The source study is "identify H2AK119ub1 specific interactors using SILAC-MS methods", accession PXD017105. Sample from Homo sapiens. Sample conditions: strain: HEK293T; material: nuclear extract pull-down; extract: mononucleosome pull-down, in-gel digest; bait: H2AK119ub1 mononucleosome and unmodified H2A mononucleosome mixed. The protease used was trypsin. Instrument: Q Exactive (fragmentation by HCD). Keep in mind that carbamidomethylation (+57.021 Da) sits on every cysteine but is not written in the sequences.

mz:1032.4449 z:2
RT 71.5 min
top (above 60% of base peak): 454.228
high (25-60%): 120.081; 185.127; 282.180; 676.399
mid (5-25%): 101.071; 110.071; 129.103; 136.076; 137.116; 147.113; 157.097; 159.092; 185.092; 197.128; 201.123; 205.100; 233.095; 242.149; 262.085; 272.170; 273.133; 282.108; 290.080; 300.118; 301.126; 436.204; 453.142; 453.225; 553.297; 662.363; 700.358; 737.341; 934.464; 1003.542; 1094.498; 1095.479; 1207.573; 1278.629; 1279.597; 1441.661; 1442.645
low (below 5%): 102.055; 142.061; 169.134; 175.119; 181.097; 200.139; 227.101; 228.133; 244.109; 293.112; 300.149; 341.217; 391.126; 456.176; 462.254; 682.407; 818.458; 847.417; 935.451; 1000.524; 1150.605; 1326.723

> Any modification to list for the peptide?
Yes, this peptide has a heavy SILAC label on R17.

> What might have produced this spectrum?
TMTCEYALCSFFVPGDR(+10)
Estimated probability: 99%

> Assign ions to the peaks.
E immonium = 102.06; F immonium = 120.08; Y immonium = 136.08; internal VP-CO = 169.13; y1+ = 185.13; internal VP = 197.13; a2+ = 205.10; b2+ = 233.10; internal TC = 262.09; internal CE = 290.08; internal EY = 293.11; y2+ = 300.15; internal TCE = 391.13; internal CEY = 453.14; y4+ = 454.23; y5+ = 553.30; y6+ = 700.36; y7+ = 847.42; y8+ = 934.46; y9+ = 1094.50; y10+ = 1207.57; y11+ = 1278.63; y12+ = 1441.66

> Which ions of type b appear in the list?
b2.